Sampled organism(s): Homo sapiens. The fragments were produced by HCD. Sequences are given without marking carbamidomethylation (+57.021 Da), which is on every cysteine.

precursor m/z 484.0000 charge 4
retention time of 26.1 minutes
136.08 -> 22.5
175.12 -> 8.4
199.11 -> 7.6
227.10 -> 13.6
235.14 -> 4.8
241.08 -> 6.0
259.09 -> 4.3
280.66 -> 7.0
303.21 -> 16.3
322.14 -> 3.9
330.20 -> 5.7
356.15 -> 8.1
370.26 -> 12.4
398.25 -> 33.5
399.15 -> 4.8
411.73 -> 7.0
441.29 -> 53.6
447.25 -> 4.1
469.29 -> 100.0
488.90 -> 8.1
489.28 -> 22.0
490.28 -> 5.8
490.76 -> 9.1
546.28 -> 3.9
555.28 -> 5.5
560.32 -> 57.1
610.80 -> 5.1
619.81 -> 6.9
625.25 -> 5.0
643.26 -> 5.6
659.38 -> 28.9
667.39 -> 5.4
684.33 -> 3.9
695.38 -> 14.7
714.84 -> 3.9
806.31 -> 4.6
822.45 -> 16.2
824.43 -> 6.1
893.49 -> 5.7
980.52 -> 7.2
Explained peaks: 175.12 (y1) | 303.21 (y2) | 560.32 (y5) | 280.66 (y5 2+) | 659.38 (y6) | 330.20 (y6 2+) | 822.45 (y7) | 411.73 (y7 2+) | 893.49 (y8) | 447.25 (y8 2+) | 980.52 (y9) | 490.76 (y9 2+) | 555.28 (y10 2+) | 619.81 (y11 2+) | 684.33 (y12 2+) | 488.90 (y13 3+) | 398.25 (b4) | 469.29 (b5) | 695.38 (b7) | 824.43 (b8) | 546.28 (y10-H2O 2+) | 610.80 (y11-H2O 2+) | 370.26 (a4) | 441.29 (a5) | 667.39 (a7) | 199.11 (PE-CO internal) | 227.10 (PE internal) | 241.08 (EE-H2O internal) | 259.09 (EE internal) | 322.14 (SAY internal) | 356.15 (PEE internal) | 643.26 (PEEESA internal) | 136.08 (imm. Y)
Candidates, best first:
1. RLGAAPEEESAYVAGEKR, probability 99%
PTMs: none; Formula: C82H133N25O29; Source protein: NSFL1 cofactor p47 (NSFL1C, Q9UNZ2); Residues: 156-173; Taxon: Homo sapiens; Neutral mass: 1931.971 Da